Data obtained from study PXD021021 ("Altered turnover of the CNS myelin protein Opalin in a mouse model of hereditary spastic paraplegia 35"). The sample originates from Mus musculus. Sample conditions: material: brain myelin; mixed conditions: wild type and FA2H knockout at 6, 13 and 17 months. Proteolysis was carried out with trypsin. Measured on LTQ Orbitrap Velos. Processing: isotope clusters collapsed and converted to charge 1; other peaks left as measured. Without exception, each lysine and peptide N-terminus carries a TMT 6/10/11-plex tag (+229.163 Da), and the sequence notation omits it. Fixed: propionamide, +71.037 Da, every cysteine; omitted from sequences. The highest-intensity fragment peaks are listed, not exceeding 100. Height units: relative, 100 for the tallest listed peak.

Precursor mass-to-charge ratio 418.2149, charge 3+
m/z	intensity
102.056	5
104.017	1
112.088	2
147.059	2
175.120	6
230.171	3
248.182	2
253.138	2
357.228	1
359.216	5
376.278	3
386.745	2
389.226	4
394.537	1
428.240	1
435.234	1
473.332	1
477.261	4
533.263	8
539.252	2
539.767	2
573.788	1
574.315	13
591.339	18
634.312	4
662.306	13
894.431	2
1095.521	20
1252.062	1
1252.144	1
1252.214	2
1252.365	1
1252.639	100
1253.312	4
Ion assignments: 102.06: immonium E, 112.09: immonium R-NH3, 175.12: y1, 230.17: intact tag, 359.22: b1, 477.26: y3-NH3, 533.26: b2, 539.77: b6^2, 574.32: y4-NH3, 591.34: y4, 634.31: a3, 662.31: b3, 894.43: y6, 1252.64: p
Possible sequences:
  ECEPYRR | good
Precursor mass error: -0.3 ppm
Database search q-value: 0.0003
Protein's organism: Mus musculus
Measured neutral mass: 1251.623 Da